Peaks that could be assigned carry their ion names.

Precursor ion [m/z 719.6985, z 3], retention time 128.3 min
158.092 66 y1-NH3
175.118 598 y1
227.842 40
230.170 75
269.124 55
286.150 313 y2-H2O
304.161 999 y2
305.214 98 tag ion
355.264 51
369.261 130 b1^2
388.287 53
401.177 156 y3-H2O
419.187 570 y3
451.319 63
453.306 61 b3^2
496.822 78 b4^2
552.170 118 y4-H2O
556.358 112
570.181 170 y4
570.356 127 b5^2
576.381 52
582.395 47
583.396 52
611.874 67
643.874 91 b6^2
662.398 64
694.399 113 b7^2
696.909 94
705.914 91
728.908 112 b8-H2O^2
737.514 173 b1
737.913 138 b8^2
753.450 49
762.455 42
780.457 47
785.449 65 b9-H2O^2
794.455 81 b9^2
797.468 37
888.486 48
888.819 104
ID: [TMTpro]-K[TMTpro]PASFM[Oxidation]TSIC[Trioxidation]DER - 90%
Modifications: a TMTpro tag on the N-terminus, a TMTpro tag on K1, oxidation on M6 and trioxidation on C10; Monoisotopic mass: 2156.0739 Da; Precursor mass error: -0.1 ppm; Bond coverage: 11 of 12; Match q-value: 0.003; From protein: ATP-citrate synthase (ACLY, P53396); Precursor neutral mass: 2156.074 Da; Residues the ladder does not order: P2-A3

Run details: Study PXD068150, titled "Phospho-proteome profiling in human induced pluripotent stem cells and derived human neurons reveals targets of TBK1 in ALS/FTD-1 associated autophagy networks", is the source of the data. The sample was sourced from Homo sapiens. Recorded for this sample: method: TMTpro 18-plex, Orbitrap HCD MS2. Digested with trypsin. Fragmentation by HCD.